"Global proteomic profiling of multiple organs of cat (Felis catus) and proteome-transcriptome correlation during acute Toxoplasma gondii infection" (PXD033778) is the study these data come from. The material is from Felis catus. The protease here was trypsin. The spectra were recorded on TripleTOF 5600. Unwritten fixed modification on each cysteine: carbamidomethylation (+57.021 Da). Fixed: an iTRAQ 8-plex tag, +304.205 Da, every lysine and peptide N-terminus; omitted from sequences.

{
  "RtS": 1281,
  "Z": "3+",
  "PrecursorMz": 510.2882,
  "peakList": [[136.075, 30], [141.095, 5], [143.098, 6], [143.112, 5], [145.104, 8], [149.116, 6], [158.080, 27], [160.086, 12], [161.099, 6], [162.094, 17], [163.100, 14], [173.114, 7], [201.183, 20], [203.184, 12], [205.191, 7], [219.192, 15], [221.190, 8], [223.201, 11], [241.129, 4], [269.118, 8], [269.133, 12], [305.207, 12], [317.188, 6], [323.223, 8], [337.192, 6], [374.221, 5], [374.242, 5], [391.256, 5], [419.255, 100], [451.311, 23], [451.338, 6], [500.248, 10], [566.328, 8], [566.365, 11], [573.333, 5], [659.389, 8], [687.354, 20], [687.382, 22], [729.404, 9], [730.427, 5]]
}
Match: NPGNLYDK [probable, 95%]
Chemical formula: C54[13C]14H109N17[15N]2O20 | Precursor error: -5.2 ppm | Matched intensity: 38% | Taxon: Felis catus | Observed mass: 1527.843 Da
Peak identities:
* 451.31 = y1
* 729.40 = y3
* 419.26 = b1
* 573.33 = b3
* 687.38 = b4
* 391.26 = a1
* 136.08 = imm(Y)